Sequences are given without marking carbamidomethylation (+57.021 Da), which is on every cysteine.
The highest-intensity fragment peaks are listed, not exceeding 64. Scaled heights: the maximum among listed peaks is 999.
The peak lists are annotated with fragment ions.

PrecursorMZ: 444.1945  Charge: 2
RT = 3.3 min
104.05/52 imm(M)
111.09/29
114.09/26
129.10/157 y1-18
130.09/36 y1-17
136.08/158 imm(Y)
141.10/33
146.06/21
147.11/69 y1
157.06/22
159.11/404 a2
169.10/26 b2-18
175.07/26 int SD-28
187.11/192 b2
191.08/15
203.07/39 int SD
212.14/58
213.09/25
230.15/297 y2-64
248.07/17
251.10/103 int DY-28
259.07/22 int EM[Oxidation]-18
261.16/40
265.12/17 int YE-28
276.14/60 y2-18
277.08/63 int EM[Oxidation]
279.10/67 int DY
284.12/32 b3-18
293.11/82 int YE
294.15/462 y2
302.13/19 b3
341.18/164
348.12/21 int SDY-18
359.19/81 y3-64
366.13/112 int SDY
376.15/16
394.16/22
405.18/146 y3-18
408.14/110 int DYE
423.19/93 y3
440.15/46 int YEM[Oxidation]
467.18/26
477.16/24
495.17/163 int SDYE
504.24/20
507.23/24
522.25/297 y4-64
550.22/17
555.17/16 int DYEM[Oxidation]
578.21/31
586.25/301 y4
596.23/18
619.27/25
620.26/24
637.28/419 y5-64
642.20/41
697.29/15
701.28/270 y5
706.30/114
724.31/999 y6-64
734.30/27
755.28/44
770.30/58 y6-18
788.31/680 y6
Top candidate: VSDYEM[Oxidation]K
P(correct): 99%
Modifications: oxidation on M6 | Formula: C37H58N8O15S | Calculated monoisotopic mass: 886.3742 Da | Neutral mass: 886.374 Da | Order not fixed by the main ion series: none

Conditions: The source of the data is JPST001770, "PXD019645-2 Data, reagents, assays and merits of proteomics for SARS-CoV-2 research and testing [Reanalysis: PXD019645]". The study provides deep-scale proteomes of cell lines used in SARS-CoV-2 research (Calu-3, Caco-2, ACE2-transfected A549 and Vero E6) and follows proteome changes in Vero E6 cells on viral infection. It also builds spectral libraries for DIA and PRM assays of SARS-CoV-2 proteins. Digest: trypsin. The mass spectrometer was Orbitrap Fusion Lumos.